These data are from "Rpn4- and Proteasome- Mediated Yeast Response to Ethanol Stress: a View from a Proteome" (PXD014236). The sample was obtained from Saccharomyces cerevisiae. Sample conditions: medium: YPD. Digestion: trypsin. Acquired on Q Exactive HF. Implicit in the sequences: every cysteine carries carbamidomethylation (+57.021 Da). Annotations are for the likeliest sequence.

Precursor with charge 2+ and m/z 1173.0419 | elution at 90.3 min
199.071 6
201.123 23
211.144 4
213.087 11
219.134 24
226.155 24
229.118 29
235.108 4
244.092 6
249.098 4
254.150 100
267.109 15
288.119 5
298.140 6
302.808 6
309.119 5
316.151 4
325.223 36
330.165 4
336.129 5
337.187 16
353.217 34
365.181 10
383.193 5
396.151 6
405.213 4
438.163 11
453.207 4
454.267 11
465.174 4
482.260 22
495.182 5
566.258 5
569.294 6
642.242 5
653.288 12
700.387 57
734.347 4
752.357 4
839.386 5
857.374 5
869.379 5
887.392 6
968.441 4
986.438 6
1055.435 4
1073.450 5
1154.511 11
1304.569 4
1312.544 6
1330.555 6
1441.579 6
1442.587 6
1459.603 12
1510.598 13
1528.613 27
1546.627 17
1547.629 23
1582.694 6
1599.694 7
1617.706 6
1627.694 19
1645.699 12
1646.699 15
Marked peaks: 254.15 is int(VPG), 700.39 is y7, 353.22 is int(VPGV), 1528.61 is b14-H2O, 219.13 is y2, 201.12 is y2-H2O, 1547.63 is b14 isotope, 482.26 is int(PGVVE), 1627.69 is b15-H2O, 1546.63 is b14, 1646.70 is b15 isotope, 1645.70 is b15, 1459.60 is b13, 1617.71 is a15, 1312.54 is b12-H2O, 298.14 is int(ESV-H2O), 1442.59 is b13-H2O isotope, 1441.58 is b13-H2O, 244.09 is b2, 569.29 is int(PGVVES), 1330.56 is b12, 396.15 is int(EHE), 642.24 is b6-H2O, 288.12 is int(TEG), 405.21 is int(FSGL), 316.15 is int(ESV), 330.17 is y3-H2O, 453.21 is int(HESV)
Candidate: ENTEGEFSGLEHESVPGVVESL
Est. probability: 90%
Other candidates: none in contention
Modified residues: none | Theoretical neutral mass: 2344.0707 Da | Intensity explained: 59% | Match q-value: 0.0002 | Organism: Saccharomyces cerevisiae